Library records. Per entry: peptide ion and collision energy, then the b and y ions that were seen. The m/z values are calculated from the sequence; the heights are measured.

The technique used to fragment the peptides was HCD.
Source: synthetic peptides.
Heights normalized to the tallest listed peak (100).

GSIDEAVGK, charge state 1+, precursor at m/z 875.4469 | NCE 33
145.061 8 b2
147.113 22 y1
204.134 89 y2
258.145 9 b3
303.203 100 y3
373.172 36 b4
374.240 79 y4
502.214 33 b5
503.282 43 y5
573.251 56 b6
618.309 29 y6
672.320 9 b7
731.393 7 y7

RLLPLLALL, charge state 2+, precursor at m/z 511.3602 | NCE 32
132.102 7 y1
240.668 3 b4²⁺
245.186 17 y2
297.210 2 b5²⁺
316.223 1 y3
353.752 9 b6²⁺
383.277 5 b3
389.271 5 b7²⁺
480.329 1 b4
593.413 42 b5
706.497 45 b6
777.535 100 b7
890.619 13 b8

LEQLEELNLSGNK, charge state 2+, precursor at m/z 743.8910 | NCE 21
147.113 7 y1
243.134 44 b2
261.156 6 y2
318.177 34 y3
371.193 91 b3
405.209 52 y4
484.277 37 b4
518.293 20 y5
558.798 1 y10²⁺
613.319 31 b5
622.828 100 y11²⁺
632.336 51 y6
687.349 12 y12²⁺
742.362 23 b6
745.420 37 y7
855.446 16 b7
874.463 45 y8
969.489 7 b8
1003.505 58 y9
1082.573 14 b9
1116.589 37 y10
1169.605 6 b10
1226.626 2 b11
1244.648 18 y11
1340.669 2 b12
1373.691 1 y12

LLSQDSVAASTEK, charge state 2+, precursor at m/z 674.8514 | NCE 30
147.113 15 y1
227.175 39 b2
276.155 3 y2
314.207 5 b3
377.203 4 y3
464.235 21 y4
535.272 20 y5
561.767 4 y11²⁺
606.309 40 y6
705.378 15 y7
792.410 35 y8
907.437 58 y9
1035.495 17 y10
1122.527 100 y11
1235.611 5 y12

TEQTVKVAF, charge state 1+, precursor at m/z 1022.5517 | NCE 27
460.204 22 b4
464.287 36 y4
559.272 26 b5
786.436 100 b7
857.473 46 b8

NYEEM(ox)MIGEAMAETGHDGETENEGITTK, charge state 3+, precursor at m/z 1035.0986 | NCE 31
147.113 24 y1
248.160 28 y2
278.114 73 b2
349.208 64 y3
407.156 60 b3
519.314 37 y5
536.199 16 b4
683.234 23 b5
715.823 12 y13²⁺
762.399 22 y7
794.858 15 y15²⁺
814.275 10 b6
891.442 15 y8
894.898 18 y17²⁺
960.418 19 y18²⁺
992.490 20 y9
995.937 39 y19²⁺
1060.458 21 y20²⁺
1088.969 100 y21²⁺
1145.511 32 y22²⁺
1178.554 41 y11
1211.031 25 y23²⁺
1293.580 35 y12
1430.639 19 y13
1487.661 21 y14
1588.708 30 y15
1788.788 11 y17

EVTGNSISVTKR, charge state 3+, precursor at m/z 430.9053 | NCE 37
175.119 29 y1
229.118 3 b2
252.169 1 y4²⁺
295.685 4 y5²⁺
303.214 5 y2
352.227 2 y6²⁺
395.743 4 y7²⁺
404.262 21 y3
452.764 2 y8²⁺
481.275 3 y9²⁺
503.330 18 y4
531.799 2 y10²⁺
590.362 100 y5
703.446 21 y6
790.478 18 y7
904.521 4 y8
961.543 3 y9

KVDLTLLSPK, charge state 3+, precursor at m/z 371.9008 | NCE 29
147.113 33 y1
166.102 1 y3²⁺
222.644 2 y4²⁺
228.171 1 b2
244.166 100 y2
279.186 2 y5²⁺
331.198 58 y3
343.198 22 b3
444.282 42 y4
456.282 26 b4
557.366 32 y5
658.413 1 y6
670.413 7 b6

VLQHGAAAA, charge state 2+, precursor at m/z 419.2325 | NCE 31
161.092 55 y2
213.160 12 b2
249.127 6 y6²⁺
303.672 9 b6²⁺
341.218 6 b3
478.277 14 b4
497.247 10 y6
535.299 20 b5
606.336 91 b6
677.373 100 b7
738.389 8 y8
748.410 15 b8